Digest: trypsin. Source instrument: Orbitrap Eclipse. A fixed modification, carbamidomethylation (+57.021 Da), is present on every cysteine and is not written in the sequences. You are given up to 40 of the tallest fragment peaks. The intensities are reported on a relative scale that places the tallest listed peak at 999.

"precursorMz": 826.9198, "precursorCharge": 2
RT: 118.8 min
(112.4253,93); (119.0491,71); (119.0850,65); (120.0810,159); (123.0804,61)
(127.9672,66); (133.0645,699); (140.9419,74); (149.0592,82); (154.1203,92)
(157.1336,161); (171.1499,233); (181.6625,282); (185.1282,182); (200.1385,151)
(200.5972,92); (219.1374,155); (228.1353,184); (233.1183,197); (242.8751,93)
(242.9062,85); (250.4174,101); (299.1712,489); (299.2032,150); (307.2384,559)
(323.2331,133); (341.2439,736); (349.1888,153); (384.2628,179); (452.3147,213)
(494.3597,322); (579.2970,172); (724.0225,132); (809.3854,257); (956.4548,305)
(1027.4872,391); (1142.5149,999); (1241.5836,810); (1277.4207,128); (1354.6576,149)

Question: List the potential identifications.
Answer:
  ALNIVDAFTEMVSSR [99%]

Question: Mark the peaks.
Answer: imm. F (120.0810), a2 (157.1336), b2 (185.1282), LN-CO internal (200.1385), LN internal (228.1353), b3 (299.1712), y3 (349.1888), y5 (579.2970), y7 (809.3854), y8 (956.4548), y9 (1027.4872), y10 (1142.5149), y11 (1241.5836), y12 (1354.6576)

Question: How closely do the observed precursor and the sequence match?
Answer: Compared with the calculated m/z (826.9193), the error amounts to +0.7 ppm.